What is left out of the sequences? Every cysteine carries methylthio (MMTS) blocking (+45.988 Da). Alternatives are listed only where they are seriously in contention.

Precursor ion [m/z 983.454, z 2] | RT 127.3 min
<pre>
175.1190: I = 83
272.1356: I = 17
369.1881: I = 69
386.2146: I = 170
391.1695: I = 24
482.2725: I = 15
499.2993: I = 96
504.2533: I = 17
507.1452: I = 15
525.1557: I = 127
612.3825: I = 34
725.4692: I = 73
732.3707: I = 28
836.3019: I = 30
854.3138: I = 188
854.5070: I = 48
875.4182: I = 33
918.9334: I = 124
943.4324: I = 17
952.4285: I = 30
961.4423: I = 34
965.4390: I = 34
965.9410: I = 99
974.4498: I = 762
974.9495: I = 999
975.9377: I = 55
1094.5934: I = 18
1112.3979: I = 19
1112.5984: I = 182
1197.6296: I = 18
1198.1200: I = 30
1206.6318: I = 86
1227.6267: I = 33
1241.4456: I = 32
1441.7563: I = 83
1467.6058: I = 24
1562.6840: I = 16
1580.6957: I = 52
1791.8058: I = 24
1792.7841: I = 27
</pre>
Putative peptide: unidentified
Precursor neutral mass: 1964.893 Da

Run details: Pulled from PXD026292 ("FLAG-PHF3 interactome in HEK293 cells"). Sample species: Homo sapiens. Sample conditions: strain: HEK293T; material: cells (anti-FLAG immunoprecipitate); time: 48 h after transfection. enzyme=trypsin. Acquisition: HCD on Q Exactive.